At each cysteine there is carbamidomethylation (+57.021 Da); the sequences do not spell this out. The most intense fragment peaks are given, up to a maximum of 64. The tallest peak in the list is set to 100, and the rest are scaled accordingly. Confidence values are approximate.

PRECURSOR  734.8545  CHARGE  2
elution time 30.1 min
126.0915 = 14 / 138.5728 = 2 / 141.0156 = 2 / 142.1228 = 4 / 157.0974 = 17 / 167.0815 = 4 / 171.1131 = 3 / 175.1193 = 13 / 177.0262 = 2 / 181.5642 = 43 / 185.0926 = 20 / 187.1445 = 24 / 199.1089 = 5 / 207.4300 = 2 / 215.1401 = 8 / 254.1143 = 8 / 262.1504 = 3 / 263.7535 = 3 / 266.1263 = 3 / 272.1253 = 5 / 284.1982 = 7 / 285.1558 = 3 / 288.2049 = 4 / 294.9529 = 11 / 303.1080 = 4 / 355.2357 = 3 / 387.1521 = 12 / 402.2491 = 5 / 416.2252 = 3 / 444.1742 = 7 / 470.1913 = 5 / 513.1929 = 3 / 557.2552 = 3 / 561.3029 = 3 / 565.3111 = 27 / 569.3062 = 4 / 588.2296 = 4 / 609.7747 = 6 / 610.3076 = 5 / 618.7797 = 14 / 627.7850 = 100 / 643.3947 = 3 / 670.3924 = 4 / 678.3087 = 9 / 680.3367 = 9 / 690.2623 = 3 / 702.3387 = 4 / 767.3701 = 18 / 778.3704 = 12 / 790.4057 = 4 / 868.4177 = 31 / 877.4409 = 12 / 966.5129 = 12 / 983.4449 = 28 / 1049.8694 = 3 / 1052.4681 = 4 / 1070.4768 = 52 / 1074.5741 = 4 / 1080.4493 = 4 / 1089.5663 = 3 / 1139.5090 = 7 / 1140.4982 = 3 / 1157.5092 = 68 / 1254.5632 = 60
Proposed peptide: ITPSSDTSDYNIR, 99%
Modified residues: none; Chemical formula: C61H97N17O25; Precursor error: +7.0 ppm; Share of listed intensity explained: 73%; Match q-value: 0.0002; Source protein: Membrane-anchored lipid-binding protein SIP3 (SIP3, P38717); Position in protein: 279-291; Species: Saccharomyces cerevisiae; Observed mass: 1467.694 Da; Stretches of unproven order: none
What each peak is:
PS-CO internal 157.0974
PS-H2O internal 167.0815
TP-CO internal 171.1131
y1+ 175.1193
PS internal 185.0926
a2+ 187.1445
TP internal 199.1089
b2+ 215.1401
PSS-H2O internal 254.1143
PSS internal 272.1253
a3+ 284.1982
y2+ 288.2049
PSSD internal 387.1521
y3+ 402.2491
y4+ 565.3111
y11-H2O++ 618.7797
y11++ 627.7850
y12++ 678.3087
y5+ 680.3367
b7+ 702.3387
y6+ 767.3701
y7+ 868.4177
y8+ 983.4449
y9-H2O+ 1052.4681
y9+ 1070.4768
y10-H2O+ 1139.5090
y10+ 1157.5092
y11+ 1254.5632

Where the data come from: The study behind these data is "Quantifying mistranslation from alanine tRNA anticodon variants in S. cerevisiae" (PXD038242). The sample material stems from Saccharomyces cerevisiae. Recorded for this sample: material: cells; medium: medium lacking leucine and uracil. Protease for the digest: trypsin. How were the spectra acquired? On Orbitrap Eclipse, using HCD.